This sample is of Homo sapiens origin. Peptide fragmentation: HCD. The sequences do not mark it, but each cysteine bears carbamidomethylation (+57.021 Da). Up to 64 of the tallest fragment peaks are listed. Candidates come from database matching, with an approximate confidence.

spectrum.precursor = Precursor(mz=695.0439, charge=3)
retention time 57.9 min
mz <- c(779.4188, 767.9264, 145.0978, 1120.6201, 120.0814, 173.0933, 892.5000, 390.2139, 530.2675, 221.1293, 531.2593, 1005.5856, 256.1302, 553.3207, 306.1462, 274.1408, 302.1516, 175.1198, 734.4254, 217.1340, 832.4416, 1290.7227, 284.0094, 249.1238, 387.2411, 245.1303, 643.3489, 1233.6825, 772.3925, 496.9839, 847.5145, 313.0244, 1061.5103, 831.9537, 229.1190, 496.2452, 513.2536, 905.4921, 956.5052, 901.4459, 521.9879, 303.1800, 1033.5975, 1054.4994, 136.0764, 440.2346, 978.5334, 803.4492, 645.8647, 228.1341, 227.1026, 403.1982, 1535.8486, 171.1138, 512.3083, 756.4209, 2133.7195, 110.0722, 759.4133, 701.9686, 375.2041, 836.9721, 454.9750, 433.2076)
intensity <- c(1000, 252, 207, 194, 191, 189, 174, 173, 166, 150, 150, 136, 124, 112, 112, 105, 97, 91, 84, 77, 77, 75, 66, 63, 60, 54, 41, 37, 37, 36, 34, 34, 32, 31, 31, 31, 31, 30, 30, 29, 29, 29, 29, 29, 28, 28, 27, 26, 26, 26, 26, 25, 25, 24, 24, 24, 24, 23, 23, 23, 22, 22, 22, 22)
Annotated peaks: y1 = 175.12 | y2 = 303.18 | y3 = 440.23 | y4 = 553.32 | y6 = 779.42 | y6^2 = 390.21 | y7 = 892.50 | y8 = 1005.59 | y9 = 1120.62 | y10 = 1233.68 | y11 = 1290.72 | y11^2 = 645.86 | y13^2 = 767.93 | y14^2 = 803.45 | y15^2 = 831.95 | y16^2 = 905.49 | b2 = 173.09 | b3 = 274.14 | y13-NH3^2 = 759.41 | b3-H2O = 256.13 | b4-H2O = 403.20 | b6-H2O = 531.26 | a2 = 145.10 | internal-GL = 171.11 | internal-PF-CO = 217.13 | internal-TF-CO = 221.13 | internal-PE = 227.10 | internal-LD = 229.12 | internal-PF = 245.13 | internal-TF = 249.12 | internal-PFG = 302.15 | internal-TFG = 306.15 | internal-FGLD = 433.21 | internal-PFGLD = 530.27 | internal-PFGLDL = 643.35 | immonium H = 110.07 | immonium F = 120.08
Assignment: TATFGAPFGLDLLPELHQR (confident, 99%)
Monoisotopic mass: 2082.0898 Da
Error: +9.6 ppm
Explained intensity: 82%
Protein: Glycoprotein endo-alpha-1,2-mannosidase (MANEA, Q5SRI9)
Protein positions: 33-51
Observed mass: 2082.110 Da